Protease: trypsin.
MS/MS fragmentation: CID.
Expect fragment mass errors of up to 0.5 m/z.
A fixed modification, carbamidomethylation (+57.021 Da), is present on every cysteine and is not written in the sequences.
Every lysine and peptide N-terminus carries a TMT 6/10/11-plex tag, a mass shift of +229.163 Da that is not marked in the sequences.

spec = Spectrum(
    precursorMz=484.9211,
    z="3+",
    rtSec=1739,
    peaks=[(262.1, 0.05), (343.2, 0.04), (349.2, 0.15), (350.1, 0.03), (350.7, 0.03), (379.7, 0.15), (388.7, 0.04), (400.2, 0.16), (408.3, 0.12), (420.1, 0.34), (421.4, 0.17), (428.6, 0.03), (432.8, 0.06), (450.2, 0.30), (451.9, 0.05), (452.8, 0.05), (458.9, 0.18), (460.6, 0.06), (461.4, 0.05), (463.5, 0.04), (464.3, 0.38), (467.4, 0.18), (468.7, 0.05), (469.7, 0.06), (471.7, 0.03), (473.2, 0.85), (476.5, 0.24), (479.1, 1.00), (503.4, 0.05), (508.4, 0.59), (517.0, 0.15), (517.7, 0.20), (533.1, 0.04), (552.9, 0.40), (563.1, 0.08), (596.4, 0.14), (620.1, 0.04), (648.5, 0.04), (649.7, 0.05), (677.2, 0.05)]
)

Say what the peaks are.
262.1 (y2) | 349.2 (y3) | 420.1 (y4) | 388.7 (b6++) | 517.7 (b9++) | 552.9 (b10++) | 596.4 (b11++) | 379.7 (b6-H2O++) | 408.3 (b7-H2O++) | 508.4 (b9-H2O++) | 473.2 (a3) | 479.1 (parent-H2O+++) | 350.1 (y3 isotope)

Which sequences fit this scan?
SPSSSTGSIASSR 99%

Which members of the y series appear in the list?
y2, y3 and y4.

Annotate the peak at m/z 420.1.
The ion y4 accounts for m/z 420.1: the last 4 residues (ASSR), charge 1+.